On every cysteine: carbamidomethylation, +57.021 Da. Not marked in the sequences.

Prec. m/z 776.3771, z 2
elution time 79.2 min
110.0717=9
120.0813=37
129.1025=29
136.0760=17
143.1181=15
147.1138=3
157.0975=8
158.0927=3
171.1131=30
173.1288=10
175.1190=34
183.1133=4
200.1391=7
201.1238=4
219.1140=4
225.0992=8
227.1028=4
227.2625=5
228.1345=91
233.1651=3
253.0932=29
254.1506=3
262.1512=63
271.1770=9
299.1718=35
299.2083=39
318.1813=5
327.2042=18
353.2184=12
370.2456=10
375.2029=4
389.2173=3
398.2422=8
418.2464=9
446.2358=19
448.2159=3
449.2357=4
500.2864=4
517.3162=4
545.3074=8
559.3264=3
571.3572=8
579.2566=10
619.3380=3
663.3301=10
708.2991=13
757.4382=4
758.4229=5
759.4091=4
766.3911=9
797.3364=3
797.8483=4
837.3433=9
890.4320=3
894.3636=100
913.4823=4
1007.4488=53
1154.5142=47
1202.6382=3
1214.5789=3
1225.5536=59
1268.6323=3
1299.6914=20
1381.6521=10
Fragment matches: y1 at 175.1190; y2 at 262.1512; y4 at 448.2159; y5 at 579.2566; y6 at 708.2991; y7 at 837.3433; y8 at 894.3636; y9 at 1007.4488; y10 at 1154.5142; y11 at 1225.5536; y13 at 1381.6521; b2 at 171.1131; b3 at 228.1345; b4 at 327.2042; b5 at 398.2422; b6 at 545.3074; y1-NH3 at 158.0927; a2 at 143.1181; a3 at 200.1391; a4 at 299.2083; a5 at 370.2456; a6 at 517.3162; internal GV-CO at 129.1025; internal GV at 157.0975; internal AF at 219.1140; internal AGVA at 299.1718; internal VAF at 318.1813; internal GVAF at 375.2029; internal AFIG at 389.2173; imm F at 120.0813
What it could be:
#1 VAGVAFIGEEMADSR (confidence 99%)
Chemical formula: C66H106N18O23S | Share of listed intensity explained: 76% | Protein: ATP-dependent dethiobiotin synthetase BioD (bioD, A1B658) | Order not fixed by the main ion series: V1-A2, A12-D13

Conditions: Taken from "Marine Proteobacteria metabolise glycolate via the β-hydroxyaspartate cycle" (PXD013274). Sample source (organism): Paracoccus denitrificans PD1222. The sample: strain: PD1222; material: cells; time: mid-exponential phase; extract: SDS lysate, tryptic peptides (SP3). Proteins were proteolysed with trypsin. Source instrument: Q Exactive.